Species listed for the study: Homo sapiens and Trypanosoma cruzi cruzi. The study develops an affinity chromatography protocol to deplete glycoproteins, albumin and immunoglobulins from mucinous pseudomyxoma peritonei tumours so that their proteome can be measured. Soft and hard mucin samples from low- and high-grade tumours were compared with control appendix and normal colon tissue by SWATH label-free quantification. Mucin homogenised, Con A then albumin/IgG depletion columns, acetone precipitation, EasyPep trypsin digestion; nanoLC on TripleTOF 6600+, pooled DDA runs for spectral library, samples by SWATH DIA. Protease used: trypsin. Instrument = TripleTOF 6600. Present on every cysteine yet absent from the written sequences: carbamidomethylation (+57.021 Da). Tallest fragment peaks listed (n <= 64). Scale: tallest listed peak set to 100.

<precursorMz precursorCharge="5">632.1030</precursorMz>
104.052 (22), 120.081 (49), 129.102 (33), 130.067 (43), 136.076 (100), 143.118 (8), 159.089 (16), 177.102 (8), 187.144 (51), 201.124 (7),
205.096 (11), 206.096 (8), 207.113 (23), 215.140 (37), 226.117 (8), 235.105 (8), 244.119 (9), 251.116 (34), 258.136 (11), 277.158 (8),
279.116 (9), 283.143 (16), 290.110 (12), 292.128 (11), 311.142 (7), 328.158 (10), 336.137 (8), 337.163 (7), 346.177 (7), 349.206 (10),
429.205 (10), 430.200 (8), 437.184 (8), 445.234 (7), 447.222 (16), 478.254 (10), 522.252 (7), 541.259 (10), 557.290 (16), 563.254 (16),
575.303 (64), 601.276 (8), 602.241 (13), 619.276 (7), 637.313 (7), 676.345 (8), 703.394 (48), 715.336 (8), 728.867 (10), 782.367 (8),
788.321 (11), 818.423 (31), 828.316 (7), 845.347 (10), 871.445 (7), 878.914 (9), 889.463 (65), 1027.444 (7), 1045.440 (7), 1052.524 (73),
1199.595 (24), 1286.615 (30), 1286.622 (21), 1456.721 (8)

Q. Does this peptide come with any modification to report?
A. No, none.

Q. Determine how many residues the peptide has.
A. It contains 27 residues.

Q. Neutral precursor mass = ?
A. 3155.479 Da, from (m/z − 1.00728) × 5.

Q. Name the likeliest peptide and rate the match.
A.
#1 TLMFGSYLDDEKNWGLSFYADKPETTK | near certain

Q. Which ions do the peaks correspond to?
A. y3 at 349.206; y4 at 478.254; y5 at 575.303; y6 at 703.394; y7 at 818.423; y8 at 889.463; y8²⁺ at 445.234; y9 at 1052.524; y10 at 1199.595; y11 at 1286.622; y13 at 1456.721; y13²⁺ at 728.867; y15²⁺ at 878.914; b2 at 215.140; b3 at 346.177; b6 at 637.313; y1-H2O at 129.102; y5-H2O at 557.290; y8-H2O at 871.445; b7-H2O at 782.367; a2 at 187.144; int FG-CO at 177.102; int LS at 201.124; int FG at 205.096; int SF-CO at 207.113; int SF at 235.105; int MF at 279.116; int FGS at 292.128; int MFG at 336.137; imm M at 104.052; imm F at 120.081; imm Y at 136.076; imm W at 159.089